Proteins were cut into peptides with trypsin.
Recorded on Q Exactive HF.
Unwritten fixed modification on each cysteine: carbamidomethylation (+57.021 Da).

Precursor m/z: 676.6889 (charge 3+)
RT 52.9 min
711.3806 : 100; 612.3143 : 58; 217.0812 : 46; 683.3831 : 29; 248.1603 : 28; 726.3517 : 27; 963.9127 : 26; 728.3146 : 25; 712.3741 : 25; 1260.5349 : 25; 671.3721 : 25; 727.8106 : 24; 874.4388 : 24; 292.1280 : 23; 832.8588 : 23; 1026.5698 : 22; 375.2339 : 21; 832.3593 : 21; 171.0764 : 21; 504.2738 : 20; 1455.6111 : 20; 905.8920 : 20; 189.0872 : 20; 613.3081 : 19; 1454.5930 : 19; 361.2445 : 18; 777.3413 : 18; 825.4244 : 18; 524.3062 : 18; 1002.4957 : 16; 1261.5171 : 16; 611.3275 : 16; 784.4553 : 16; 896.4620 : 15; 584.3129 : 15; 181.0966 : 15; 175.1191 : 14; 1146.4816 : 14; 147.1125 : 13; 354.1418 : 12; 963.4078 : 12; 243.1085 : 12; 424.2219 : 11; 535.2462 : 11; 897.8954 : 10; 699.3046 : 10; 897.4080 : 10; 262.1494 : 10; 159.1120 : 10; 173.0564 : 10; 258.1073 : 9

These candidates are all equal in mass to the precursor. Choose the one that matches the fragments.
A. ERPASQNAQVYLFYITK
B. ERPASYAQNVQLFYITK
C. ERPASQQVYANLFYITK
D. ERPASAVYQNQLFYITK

Option: D; peptide: ERPASAVYQNQLFYITK. Match counts for b and y ions: 6 for A, 6 for B, 7 for C and 11 for D.

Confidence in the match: 0.99
Labelled peaks: y1 147.1125, y2 248.1603, y3 361.2445, internal LFY 424.2219, y4 524.3062, a6 584.3129, b6 612.3143, y5 671.3721, a7 683.3831, b7 711.3806, y6 784.4553, b8 874.4388, b9 1002.4957, y8 1026.5698
Probably co-isolated: TQHWQTM[+15.9949]TTAVDAAFFR (3+, m/z 676.32): y1 175.1191, y5 611.3275, y6 726.3517, y7 825.4244, y8 896.4620